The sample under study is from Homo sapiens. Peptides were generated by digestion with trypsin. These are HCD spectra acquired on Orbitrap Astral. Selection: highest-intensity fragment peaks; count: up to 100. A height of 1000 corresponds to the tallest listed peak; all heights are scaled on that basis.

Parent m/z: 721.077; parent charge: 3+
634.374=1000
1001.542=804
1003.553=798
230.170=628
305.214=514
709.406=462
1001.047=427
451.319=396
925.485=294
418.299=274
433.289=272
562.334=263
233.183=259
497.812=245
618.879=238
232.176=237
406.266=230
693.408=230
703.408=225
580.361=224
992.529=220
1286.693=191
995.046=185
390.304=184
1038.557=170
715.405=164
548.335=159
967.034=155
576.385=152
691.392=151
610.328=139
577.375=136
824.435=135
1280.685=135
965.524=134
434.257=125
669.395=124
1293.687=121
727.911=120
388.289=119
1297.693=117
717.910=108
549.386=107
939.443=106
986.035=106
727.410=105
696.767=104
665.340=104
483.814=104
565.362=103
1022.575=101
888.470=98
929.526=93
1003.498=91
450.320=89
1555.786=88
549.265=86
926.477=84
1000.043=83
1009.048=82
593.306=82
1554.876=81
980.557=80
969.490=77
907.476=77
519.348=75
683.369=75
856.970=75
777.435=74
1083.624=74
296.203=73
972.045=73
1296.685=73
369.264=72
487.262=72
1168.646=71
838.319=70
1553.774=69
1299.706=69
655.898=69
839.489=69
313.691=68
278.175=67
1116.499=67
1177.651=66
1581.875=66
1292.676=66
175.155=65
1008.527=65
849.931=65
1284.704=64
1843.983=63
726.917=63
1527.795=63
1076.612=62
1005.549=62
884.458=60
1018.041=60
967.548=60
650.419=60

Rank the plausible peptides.
#1 [TMTpro]-K[TMTpro]QEELTDEEK[TMTpro]	99%

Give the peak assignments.
intact tag = 305.214, b1++ = 369.264, b2++ = 433.289, y1+ = 451.319, b3++ = 497.812, b4++ = 562.334, y2+ = 580.361, b5++ = 618.879, b6++ = 669.395, y3-H2O+ = 691.392, y3+ = 709.406, precursor-NH3+++ = 715.405, b7-H2O++ = 717.910, b7++ = 726.917, y4+ = 824.435, y5-H2O+ = 907.476, y5+ = 925.485, y6+ = 1038.557, b8+ = 1581.875

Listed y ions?
y1, y2, y3, y4, y5 and y6.

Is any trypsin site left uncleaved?
Missed cleavage count: 1; located after K1.